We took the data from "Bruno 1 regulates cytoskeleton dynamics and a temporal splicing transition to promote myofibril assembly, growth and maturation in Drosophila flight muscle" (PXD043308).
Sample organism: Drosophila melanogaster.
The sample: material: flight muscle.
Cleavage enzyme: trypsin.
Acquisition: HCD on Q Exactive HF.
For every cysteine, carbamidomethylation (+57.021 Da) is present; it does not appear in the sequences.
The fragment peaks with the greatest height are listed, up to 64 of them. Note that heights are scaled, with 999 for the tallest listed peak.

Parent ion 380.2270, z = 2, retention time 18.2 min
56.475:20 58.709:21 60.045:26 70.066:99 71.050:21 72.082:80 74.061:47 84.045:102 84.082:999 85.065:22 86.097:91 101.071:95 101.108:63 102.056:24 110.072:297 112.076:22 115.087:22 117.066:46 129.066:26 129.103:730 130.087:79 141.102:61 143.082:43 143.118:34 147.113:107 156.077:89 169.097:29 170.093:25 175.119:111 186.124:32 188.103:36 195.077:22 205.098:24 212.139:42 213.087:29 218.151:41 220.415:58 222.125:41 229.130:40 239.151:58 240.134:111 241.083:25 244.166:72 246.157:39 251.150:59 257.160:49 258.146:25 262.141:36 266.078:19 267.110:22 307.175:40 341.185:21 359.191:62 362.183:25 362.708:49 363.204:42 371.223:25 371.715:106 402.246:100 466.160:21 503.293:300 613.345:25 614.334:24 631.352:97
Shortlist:
  KQTGVAR, very strong, 99%
Molecular formula: C31H58N12O10 | Monoisotopic mass: 758.4399 Da | Precursor mass error: -0.6 ppm | Cleavages seen: 5 of 6 | Taxon: Drosophila melanogaster | Residues whose order the peaks leave open: G4-V5
Fragment ions: 175.119: y1, 246.157: y2, 402.246: y4, 503.293: y5, 631.352: y6, 257.160: b2, 229.130: y2-NH3, 613.345: y6-H2O, 307.175: y6-H2O(2+), 239.151: b2-H2O, 240.134: b2-NH3, 341.185: b3-NH3, 101.108: a1, 371.223: prec-H2O(2+), 371.715: prec-NH3(2+), 258.146: internal TGV, 72.082: V immonium, 74.061: T immonium, 84.045: Q-NH3 immonium, 84.082: K-NH3 immonium, 101.071: Q immonium